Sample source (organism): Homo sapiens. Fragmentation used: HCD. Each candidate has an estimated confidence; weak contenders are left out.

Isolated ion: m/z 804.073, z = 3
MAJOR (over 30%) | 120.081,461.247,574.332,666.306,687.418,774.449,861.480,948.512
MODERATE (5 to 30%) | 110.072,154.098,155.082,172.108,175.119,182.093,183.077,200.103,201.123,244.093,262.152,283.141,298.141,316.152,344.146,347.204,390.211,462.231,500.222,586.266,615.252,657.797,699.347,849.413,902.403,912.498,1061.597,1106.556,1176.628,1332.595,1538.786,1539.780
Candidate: QATFSSIHSFQDLSSSILAQSR - 99%
Molecular formula: C104H164N30O36 | Calculated monoisotopic mass: 2409.1925 Da | Explained intensity: 78% | Bonds covered: 13 of 21 | From protein: Perilipin-3 (PLIN3, O60664) | Location: 370-391 | Measured neutral mass: 2409.197 Da | Order taken from the database: Q1-A2, T3-H8, S9-Q11
Assignments: 110.07 -> immonium H; 120.08 -> immonium F; 172.11 -> a2; 175.12 -> y1; 182.09 -> b2-H2O; 183.08 -> b2-NH3; 200.10 -> b2; 201.12 -> internal SI; 244.09 -> internal QD; 262.15 -> y2; 283.14 -> b3-H2O; 298.14 -> internal DLS-H2O; 316.15 -> internal DLS; 390.21 -> y3; 461.25 -> y4; 574.33 -> y5; 666.31 -> b12-H2O++; 687.42 -> y6; 774.45 -> y7; 861.48 -> y8; 948.51 -> y9; 1061.60 -> y10; 1176.63 -> y11; 1332.60 -> b12-NH3; 1538.79 -> y14; 1539.78 -> y14 13C